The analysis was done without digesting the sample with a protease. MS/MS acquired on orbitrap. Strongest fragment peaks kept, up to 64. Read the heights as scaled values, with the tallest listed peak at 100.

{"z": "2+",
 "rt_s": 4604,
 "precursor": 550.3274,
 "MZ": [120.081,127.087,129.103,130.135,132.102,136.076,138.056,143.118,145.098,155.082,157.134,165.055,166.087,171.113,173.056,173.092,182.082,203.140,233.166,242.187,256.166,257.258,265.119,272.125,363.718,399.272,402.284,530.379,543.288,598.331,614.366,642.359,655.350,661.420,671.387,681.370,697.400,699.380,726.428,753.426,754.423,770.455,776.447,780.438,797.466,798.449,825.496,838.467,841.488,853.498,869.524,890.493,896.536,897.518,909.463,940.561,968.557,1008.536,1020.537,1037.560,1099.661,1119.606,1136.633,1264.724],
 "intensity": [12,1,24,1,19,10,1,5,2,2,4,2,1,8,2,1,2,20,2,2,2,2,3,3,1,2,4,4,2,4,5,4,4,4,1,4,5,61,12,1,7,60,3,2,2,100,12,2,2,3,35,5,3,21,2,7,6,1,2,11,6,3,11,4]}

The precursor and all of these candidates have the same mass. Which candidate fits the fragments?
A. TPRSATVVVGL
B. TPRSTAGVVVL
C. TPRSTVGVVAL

The peptide is TPRSTVGVVAL (C). Matched b and y ions per candidate: 2 for A, 3 for B and 8 for C.

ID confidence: confident, 99%
Interpreted peaks: 798.449 [b8]; 699.380 [b7]; 770.455 [a8]; 869.524 [a9]; 897.518 [b9]; 203.140 [y2]; 132.102 [y1]; 171.113 [a2]; 940.561 [a10]; 968.557 [b10]; 614.366 [a6]; 681.370 [b7-H2O]; 598.331 [internal-PRSTVG]; 642.359 [b6]; 256.166 [internal-VGV]; 543.288 [b5]; 780.438 [b8-H2O]; 671.387 [a7]